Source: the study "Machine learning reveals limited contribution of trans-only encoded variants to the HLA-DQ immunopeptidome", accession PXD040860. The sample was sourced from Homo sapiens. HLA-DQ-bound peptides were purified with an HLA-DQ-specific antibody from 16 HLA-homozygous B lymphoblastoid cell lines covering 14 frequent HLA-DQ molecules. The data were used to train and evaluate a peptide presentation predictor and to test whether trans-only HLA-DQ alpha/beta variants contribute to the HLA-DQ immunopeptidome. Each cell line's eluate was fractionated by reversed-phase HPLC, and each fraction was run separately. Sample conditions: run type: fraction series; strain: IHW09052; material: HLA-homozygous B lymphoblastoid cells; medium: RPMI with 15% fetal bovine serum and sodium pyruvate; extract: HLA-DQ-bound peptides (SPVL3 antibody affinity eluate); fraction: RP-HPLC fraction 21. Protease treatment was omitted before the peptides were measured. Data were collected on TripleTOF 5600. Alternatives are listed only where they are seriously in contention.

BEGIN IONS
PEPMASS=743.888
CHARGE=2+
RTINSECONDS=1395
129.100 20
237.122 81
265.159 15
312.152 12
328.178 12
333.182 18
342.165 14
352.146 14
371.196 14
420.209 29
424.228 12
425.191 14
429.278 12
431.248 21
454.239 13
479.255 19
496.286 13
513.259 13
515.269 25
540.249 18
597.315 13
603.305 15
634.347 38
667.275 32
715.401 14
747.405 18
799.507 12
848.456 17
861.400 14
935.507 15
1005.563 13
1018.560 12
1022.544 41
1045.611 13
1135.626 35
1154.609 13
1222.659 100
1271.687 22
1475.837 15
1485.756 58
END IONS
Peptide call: TYSLSSTLTLSKAD
Match probability: 99%
Chemical formula: C64H107N15O25
Backbone bonds with an ion: 8 of 13
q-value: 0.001
Observed mass: 1485.761 Da
Residues the ladder does not order: T1-Y2, T7-L8, T9-L10, K12-D14
Fragment assignments: 333.182 y3+ +KAD | 420.209 y4+ +S | 634.347 y6+ +TL | 848.456 y8+ +TL | 935.507 y9+ +S | 1022.544 y10+ +S | 1135.626 y11+ +L | 1222.659 y12+ +S | 352.146 b3+ +TYS | 1154.609 b11+ | 603.305 y12-NH3++ | 237.122 a2+